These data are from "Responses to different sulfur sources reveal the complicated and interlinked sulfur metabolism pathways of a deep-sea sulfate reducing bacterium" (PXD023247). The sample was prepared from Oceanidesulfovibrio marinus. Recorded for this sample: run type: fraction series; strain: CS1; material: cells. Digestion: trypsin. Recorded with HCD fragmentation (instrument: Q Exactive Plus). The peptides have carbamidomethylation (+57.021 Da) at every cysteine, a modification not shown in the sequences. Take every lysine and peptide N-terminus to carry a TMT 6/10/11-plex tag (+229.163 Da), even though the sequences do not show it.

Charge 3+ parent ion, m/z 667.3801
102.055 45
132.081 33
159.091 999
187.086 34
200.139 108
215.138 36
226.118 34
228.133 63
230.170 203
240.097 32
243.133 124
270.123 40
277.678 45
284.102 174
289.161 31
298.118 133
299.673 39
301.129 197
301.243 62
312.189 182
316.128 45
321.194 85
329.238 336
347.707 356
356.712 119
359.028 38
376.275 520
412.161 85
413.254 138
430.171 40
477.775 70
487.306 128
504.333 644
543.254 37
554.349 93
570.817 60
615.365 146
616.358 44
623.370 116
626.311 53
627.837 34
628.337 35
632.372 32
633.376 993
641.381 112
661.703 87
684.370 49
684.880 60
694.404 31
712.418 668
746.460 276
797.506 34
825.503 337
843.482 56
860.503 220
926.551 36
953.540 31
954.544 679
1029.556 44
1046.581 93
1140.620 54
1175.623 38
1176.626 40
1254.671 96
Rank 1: VPQSAIEWNIEQK (prob. 0.99)
Mods: only the fixed ones | Precursor error: +2.0 ppm | Backbone bonds with an ion: 11 of 12 | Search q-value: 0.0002 | Source protein: CheW-like domain-containing protein (DQK91_12885, A0A6P1ZEH9) | Protein positions: 250-262 | Organism: Oceanidesulfovibrio marinus | Observed mass: 1999.118 Da
Marked peaks:
159.09: W immonium
633.38: y3
954.54: b7
712.42: b5
504.33: y2
376.28: y1
825.50: b6
329.24: b1
746.46: y4
860.50: y5
230.17: cleaved tag
301.13: int(WN)
615.37: y3-H2O
298.12: int(EW-H2O)
487.31: y2-NH3
243.13: int(IE)
623.37: b4-H2O
641.38: b4
200.14: int(NI-CO)
1254.67: b9
554.35: b3
1046.58: y6
661.70: parent-NH3+++
412.16: int(EWN-H2O)
228.13: int(NI)
301.24: a1
843.48: y5-NH3
1140.62: b8
626.31: int(PQSAIE)
316.13: int(EW)
102.06: E immonium
1029.56: y6-NH3
1176.63: y7 iso1
430.17: int(EWN)
1175.62: y7
543.25: int(IEWN)
215.14: int(IE-CO)
926.55: a7
226.12: int(PQ)
797.51: a6
694.40: b5-H2O